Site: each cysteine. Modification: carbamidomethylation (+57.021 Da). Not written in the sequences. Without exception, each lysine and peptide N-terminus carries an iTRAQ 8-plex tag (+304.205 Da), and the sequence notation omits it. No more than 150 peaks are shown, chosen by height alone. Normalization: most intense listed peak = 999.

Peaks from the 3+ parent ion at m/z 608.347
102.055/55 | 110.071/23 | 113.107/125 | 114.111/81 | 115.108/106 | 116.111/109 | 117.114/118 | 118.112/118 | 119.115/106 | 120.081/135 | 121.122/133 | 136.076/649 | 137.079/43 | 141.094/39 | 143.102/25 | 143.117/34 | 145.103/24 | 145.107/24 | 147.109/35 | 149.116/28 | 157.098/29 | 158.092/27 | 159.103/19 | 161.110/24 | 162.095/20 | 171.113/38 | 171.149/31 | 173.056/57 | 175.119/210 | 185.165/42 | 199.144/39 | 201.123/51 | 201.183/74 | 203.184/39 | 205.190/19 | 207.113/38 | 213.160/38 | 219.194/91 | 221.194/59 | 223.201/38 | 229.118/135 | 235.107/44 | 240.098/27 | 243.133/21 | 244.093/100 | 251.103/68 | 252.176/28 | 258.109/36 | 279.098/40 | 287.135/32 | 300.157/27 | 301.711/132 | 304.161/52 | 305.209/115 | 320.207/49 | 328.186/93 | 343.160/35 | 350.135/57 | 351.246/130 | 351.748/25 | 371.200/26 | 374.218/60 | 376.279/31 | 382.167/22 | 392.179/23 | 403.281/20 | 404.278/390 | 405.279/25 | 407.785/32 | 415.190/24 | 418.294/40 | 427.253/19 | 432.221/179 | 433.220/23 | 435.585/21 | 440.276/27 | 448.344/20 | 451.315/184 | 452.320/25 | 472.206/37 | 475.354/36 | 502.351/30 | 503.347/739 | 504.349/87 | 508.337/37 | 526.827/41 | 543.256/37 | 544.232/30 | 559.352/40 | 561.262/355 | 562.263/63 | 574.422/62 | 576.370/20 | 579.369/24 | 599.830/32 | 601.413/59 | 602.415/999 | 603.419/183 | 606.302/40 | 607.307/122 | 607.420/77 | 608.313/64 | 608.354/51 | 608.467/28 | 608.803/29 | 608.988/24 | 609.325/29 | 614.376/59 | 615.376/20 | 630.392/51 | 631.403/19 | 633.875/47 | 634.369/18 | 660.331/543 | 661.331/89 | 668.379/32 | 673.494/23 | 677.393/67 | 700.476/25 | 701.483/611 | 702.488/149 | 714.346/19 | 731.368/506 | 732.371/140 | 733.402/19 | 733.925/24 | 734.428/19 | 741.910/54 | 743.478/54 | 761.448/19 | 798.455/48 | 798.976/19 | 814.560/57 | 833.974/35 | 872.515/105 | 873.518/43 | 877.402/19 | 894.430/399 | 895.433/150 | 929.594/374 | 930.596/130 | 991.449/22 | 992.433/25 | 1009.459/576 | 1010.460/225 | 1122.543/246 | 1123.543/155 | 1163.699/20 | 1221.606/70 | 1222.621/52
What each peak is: 175.119 (y1 +R) | 304.161 (y2 +E) | 432.221 (y3 +Q) | 561.262 (y4 +E) | 660.331 (y5 +V) | 731.368 (y6 +A) | 894.430 (y7 +Y) | 1009.459 (y8 +D) | 1122.543 (y9 +I) | 1221.606 (y10 +V) | 404.278 (b1 +V) | 503.347 (b2 +V) | 602.415 (b3 +V) | 701.483 (b4 +V) | 814.560 (b5 +I) | 929.594 (b6 +D) | 1163.699 (b8 +YA) | 158.092 (y1-NH3) | 287.135 (y2-NH3) | 415.190 (y3-NH3) | 543.256 (y4-H2O) | 544.232 (y4-NH3) | 714.346 (y6-NH3) | 877.402 (y7-NH3) | 991.449 (y8-H2O) | 992.433 (y8-NH3) | 475.354 (a2) | 574.422 (a3) | 673.494 (a4) | 143.117 (internal AV-CO) | 171.113 (internal AV) | 171.149 (internal VV-CO) | 185.165 (internal VI-CO) | 199.144 (internal VV) | 201.123 (internal ID-CO) | 207.113 (internal YA-CO) | 213.160 (internal VI) | 229.118 (internal ID) | 235.107 (internal YA) | 240.098 (internal EQ-H2O) | 251.103 (internal DY-CO) | 258.109 (internal EQ) | 279.098 (internal DY) | 300.157 (internal AVE) | 328.186 (internal VID) | 350.135 (internal DYA) | 392.179 (internal IDY) | 427.253 (internal VVID) | 102.055 (imm. E) | 136.076 (imm. Y) | 113.107 (tag reporter) | 114.111 (tag reporter) | 115.108 (tag reporter) | 116.111 (tag reporter) | 117.114 (tag reporter) | 118.112 (tag reporter) | 119.115 (tag reporter) | 121.122 (tag reporter) | 137.079 (imm. Y M+1) | 405.279 (b1 M+1) | 433.220 (y3 M+1) | 504.349 (b2 M+1) | 562.263 (y4 M+1) | 603.419 (b3 M+1) | 661.331 (y5 M+1) | 702.488 (b4 M+1) | 732.371 (y6 M+1) | 895.433 (y7 M+1) | 930.596 (b6 M+1) | 1010.460 (y8 M+1) | 1123.543 (y9 M+1)
Proposed peptide: VVVVIDYAVEQER 99%
Modified residues: only the fixed ones | Molecular formula: C75[13C]7H135N20[15N]O25 | Calculated monoisotopic mass: 1822.0143 Da | Explained intensity: 75% | Backbone bonds with an ion: 12 of 12 | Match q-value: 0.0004 | Protein: Uncharacterized protein (PHATRDRAFT_48245, B7G6H1) | Residues: 327-339 | Taxon: Phaeodactylum tricornutum

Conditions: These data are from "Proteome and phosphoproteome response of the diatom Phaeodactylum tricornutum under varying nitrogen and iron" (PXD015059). Organism: Phaeodactylum tricornutum. Conditions of this sample: material: cells. Enzymatic digestion was performed using trypsin. The instrument was LTQ Orbitrap Velos.